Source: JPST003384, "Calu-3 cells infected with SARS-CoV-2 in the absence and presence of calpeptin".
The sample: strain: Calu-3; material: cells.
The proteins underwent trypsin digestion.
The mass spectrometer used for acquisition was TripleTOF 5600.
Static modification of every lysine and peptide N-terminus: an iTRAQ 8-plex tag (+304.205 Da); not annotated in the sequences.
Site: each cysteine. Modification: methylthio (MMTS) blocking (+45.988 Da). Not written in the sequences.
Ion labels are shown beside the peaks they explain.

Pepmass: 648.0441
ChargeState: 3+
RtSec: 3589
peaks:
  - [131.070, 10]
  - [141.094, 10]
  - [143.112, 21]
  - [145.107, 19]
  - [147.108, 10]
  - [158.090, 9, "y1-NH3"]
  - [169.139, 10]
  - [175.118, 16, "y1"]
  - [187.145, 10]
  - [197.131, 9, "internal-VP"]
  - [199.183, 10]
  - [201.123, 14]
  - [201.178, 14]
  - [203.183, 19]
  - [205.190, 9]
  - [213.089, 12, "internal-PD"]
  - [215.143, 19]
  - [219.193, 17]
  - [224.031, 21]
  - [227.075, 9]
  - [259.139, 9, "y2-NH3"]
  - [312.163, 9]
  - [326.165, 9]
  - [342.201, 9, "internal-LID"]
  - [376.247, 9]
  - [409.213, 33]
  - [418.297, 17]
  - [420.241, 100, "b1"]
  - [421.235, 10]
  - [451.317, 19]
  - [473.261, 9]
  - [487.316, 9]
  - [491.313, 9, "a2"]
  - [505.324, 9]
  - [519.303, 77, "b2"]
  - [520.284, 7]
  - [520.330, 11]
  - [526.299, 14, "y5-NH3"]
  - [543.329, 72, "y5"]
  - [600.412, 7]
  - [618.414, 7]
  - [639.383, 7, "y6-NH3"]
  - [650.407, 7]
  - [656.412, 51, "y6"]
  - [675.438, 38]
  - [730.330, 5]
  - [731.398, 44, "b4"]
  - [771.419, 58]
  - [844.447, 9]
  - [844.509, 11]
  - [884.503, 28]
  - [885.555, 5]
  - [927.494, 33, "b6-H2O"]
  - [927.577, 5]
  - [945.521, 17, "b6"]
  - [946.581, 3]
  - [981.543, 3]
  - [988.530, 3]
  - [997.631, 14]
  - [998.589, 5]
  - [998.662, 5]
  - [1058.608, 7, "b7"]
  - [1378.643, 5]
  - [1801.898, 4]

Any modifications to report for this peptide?
None.

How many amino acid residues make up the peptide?
The peptide is 15 residues long.

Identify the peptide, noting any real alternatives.
DVPDLTLIDLPGITR [secure]